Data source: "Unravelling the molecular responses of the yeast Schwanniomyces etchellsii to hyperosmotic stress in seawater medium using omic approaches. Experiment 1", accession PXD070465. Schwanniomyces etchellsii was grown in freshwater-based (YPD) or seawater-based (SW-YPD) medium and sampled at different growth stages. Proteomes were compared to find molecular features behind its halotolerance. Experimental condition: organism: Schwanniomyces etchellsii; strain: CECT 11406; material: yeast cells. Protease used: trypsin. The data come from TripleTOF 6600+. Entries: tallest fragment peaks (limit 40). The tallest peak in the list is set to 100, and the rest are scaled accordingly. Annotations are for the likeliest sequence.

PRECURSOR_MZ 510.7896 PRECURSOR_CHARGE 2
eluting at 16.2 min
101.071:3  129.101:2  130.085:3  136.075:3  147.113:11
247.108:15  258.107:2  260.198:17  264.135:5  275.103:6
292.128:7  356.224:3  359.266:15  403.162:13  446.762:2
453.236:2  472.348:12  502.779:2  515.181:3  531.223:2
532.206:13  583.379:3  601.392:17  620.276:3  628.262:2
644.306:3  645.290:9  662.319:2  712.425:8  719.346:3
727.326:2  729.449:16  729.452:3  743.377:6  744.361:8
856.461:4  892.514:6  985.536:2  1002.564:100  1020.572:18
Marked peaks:
* 101.071 = a1
* 129.101 = y1-H2O
* 130.085 = y1-NH3
* 136.075 = Imm-Y
* 147.113 = y1
* 258.107 = int QE
* 260.198 = y2
* 264.135 = a2
* 275.103 = b2-NH3
* 292.128 = b2
* 356.224 = y6-H2O++
* 359.266 = y3
* 403.162 = b3-NH3
* 446.762 = y7++
* 472.348 = y4
* 531.223 = b4-H2O
* 532.206 = b4-NH3
* 583.379 = y5-H2O
* 601.392 = y5
* 644.306 = b5-H2O
* 645.290 = b5-NH3
* 662.319 = b5
* 712.425 = y6-NH3
* 729.449 = y6
* 743.377 = b6-H2O
* 744.361 = b6-NH3
* 856.461 = b7-H2O
* 892.514 = y7
* 1020.572 = prec
Best candidate: QYQELVLK
Estimated confidence: high
Modifications: none
Elemental formula: C47H77N11O14
Monoisotopic mass: 1019.5651 Da
Explained intensity: 61%
Bond coverage: 7 of 7
Order taken from the database: none